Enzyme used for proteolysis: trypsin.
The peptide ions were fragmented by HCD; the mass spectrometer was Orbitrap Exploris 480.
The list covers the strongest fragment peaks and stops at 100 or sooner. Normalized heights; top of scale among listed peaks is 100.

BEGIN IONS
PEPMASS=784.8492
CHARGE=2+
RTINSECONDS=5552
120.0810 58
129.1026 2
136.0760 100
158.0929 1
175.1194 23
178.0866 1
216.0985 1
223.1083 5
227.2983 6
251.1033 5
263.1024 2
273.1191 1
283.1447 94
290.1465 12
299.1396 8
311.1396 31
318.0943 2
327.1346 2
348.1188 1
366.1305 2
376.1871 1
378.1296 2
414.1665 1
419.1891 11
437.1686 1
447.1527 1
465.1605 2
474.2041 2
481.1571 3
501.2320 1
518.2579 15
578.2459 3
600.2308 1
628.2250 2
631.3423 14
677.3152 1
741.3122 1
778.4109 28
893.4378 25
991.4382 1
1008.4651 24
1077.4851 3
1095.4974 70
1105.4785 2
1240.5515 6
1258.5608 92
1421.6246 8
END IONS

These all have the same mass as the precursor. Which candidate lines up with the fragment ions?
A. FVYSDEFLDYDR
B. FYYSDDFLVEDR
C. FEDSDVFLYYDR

B fits best. Matched b and y ions per candidate: 4 for A, 13 for B and 3 for C.

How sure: 99%
Annotation: 136.08 immonium Y; 283.14 a2; 1258.56 y10; 1095.50 y9; 120.08 immonium F; 311.14 b2; 778.41 y6; 893.44 y7; 1008.47 y8; 175.12 y1; 518.26 y4; 631.34 y5; 290.15 y2; 419.19 y3; 1421.62 y11; 299.14 int. YY-CO; 1240.55 y10-H2O; 223.11 int. YS-CO; 251.10 int. YS; 481.16 int. YSDD; 1077.49 y9-H2O; 474.20 b3; 327.13 int. YY; 465.16 int. SDDF; 318.09 int. SDD; 378.13 int. DDF; 366.13 int. YSD; 263.10 int. DF; 273.12 y2-NH3; 348.12 int. YSD-H2O; 376.19 int. DFL; 414.17 int. YYS; 158.09 y1-NH3; 991.44 y8-NH3; 501.23 y4-NH3